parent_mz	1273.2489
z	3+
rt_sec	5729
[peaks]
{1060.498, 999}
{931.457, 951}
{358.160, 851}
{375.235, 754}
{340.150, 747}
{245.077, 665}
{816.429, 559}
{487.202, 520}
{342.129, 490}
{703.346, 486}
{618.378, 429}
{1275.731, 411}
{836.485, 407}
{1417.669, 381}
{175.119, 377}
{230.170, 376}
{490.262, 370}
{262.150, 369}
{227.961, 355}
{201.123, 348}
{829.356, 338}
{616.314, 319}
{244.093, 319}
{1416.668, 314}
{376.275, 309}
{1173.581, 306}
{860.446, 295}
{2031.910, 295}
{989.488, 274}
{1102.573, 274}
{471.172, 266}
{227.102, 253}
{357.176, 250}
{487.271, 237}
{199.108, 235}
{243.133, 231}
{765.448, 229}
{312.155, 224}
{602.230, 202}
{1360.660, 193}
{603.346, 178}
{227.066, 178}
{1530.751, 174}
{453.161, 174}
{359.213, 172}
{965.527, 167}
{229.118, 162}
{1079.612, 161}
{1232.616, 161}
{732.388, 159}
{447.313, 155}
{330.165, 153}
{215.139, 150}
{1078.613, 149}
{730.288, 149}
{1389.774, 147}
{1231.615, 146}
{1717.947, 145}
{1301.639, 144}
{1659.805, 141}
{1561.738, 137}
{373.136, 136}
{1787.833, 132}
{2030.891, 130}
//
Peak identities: 175.119 y1+; 262.150 y2+; 375.235 y3+; 490.262 y4+; 603.346 y5+; 732.388 y6+; 860.446 y7+; 989.488 y8+; 1102.573 y9+; 1231.615 y10+; 1360.660 y11+; 2030.891 y17+; 359.213 b1+; 487.271 b2+; 616.314 b3+; 703.346 b4+; 816.429 b5+; 931.457 b6+; 1060.498 b7+; 1173.581 b8+; 1301.639 b9+; 1416.668 b10+; 1787.833 b13+; 199.108 EP-CO internal; 201.123 SI internal; 215.139 EL-CO internal; 227.066 DE-H2O internal; 227.102 EP internal; 229.118 ID internal; 243.133 EL internal; 244.093 QD internal; 245.077 DE internal; 312.155 ESI-H2O internal; 330.165 ESI internal; 340.150 IDE-H2O internal; 342.129 PED internal; 357.176 LQD internal; 358.160 IDE internal; 471.172 EPED internal; 487.202 DLEE internal; 230.170 whole tag; 1232.616 y10+ iso1; 1417.669 b10+ iso1; 2031.910 y17+ iso1
Candidate peptides: {"[+229.1629]-EQESIDELQDLEEPEDEAEEELEQEIDLSR": "confident, 99%"}
Chemical formula: C155[13C]4H250N37[15N]O70; Monoisotopic mass: 3816.7275 Da; Protein's organism: Drosophila melanogaster; Precursor neutral mass: 3816.725 Da

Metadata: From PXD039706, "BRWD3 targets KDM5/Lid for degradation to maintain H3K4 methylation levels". Material from Drosophila melanogaster was analysed. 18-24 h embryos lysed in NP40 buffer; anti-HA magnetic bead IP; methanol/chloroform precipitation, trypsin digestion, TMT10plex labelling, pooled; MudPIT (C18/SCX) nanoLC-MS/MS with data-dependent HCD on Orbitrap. The protease here was trypsin. Precursors were fragmented using HCD; instrument: Orbitrap Fusion.